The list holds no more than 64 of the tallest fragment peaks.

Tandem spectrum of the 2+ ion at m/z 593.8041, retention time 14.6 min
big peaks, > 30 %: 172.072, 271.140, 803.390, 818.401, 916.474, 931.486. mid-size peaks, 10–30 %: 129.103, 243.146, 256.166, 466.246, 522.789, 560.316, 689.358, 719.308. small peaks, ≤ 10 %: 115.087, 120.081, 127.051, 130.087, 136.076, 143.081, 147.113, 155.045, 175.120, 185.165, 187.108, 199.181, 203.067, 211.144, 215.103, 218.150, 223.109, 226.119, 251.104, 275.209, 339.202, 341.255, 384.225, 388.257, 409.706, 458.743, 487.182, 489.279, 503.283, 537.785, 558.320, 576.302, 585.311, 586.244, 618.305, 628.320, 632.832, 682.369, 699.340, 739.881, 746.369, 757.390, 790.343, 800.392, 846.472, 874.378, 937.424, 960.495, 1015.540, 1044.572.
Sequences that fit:
* GNVIGQDDAVAK [90%]
Theoretical neutral mass: 1185.5990 Da; Precursor mass error: -4.5 ppm; Intensity explained: 47%; Cleavages seen: 9 of 11; Observed mass: 1185.594 Da
Identified fragments: 129.103: y1-18 | 130.087: y1-17 | 147.113: y1 | 155.045: b2-17 | 172.072: b2 | 218.150: y2 | 243.146: a3 | 271.140: b3 | 384.225: b4 | 388.257: y4 | 458.743: y9^2 | 503.283: y5 | 618.305: y6 | 746.369: y7 | 803.390: y8 | 916.474: y9 | 1015.540: y10

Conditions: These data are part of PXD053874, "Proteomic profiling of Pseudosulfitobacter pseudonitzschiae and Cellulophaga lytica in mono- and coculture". The study's record names Cellulophaga lytica and Pseudosulfitobacter pseudonitzschiae. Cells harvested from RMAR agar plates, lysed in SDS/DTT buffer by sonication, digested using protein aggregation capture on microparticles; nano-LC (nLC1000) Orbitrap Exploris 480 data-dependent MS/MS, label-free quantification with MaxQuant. Protease used: trypsin. Mass spectrometer Orbitrap Exploris 480, fragmentation HCD.